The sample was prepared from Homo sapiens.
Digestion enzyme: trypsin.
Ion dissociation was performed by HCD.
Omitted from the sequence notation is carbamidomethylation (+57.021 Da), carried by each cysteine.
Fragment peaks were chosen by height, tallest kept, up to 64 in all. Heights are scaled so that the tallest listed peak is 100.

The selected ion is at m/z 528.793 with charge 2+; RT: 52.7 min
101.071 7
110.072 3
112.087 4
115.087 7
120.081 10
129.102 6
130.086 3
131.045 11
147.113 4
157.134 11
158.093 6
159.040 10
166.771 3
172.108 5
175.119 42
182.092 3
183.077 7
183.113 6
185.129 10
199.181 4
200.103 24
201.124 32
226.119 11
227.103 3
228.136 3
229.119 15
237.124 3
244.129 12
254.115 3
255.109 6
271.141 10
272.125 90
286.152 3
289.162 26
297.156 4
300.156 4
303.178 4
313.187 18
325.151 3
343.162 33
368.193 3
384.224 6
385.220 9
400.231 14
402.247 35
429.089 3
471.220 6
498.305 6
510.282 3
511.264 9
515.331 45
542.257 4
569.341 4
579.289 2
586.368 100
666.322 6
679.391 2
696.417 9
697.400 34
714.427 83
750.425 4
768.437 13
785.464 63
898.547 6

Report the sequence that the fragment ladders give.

A neutral mass of 1055.571 Da follows from the precursor at m/z 528.793 with charge 2+.

y series, C-terminal end first, starting from the mass of water plus a proton (19.018):
y1 175.119: +156.101 = R
y2 289.162: +114.043 = N
y3 402.247: +113.085 = L/I
y4 515.331: +113.084 = L/I
y5 586.368: +71.037 = A
y6 714.427: +128.059 = Q
y7 785.464: +71.037 = A
y8 898.547: +113.083 = L/I
Last y ion to MH+: 158.03 = D with the terminal +43.01

The b ions, taken from the N-terminus, build up from a proton (1.007):
b1 159.040: +158.033 = D with the terminal +43.01
b2 272.125: +113.085 = L/I
b3 343.162: +71.037 = A
b4 471.220: +128.058 = Q
b5 542.257: +71.037 = A

The matched sequence, [Carbamyl]-DLAQALINR, has a theoretical mass of 1055.572 Da. Caveat: nothing in these steps tells L from I.

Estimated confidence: almost certain, 99%
Fragment matches: 101.071 is Imm-Q, 112.087 is Imm-R-NH3, 131.045 is a1, 157.134 is LA-CO internal, 158.093 is y1-NH3, 159.040 is b1, 172.108 is AQ-CO internal, 175.119 is y1, 185.129 is LA internal, 200.103 is AQ internal, 228.136 is IN internal, 244.129 is a2, 254.115 is b2-H2O, 271.141 is AQA internal, 272.125 is b2, 289.162 is y2, 313.187 is LAQ internal, 325.151 is b3-H2O, 343.162 is b3, 384.224 is LAQA internal, 385.220 is y3-NH3, 402.247 is y3, 471.220 is b4, 498.305 is y4-NH3, 515.331 is y4, 542.257 is b5, 569.341 is y5-NH3, 586.368 is y5, 697.400 is y6-NH3, 714.427 is y6, 785.464 is y7, 898.547 is y8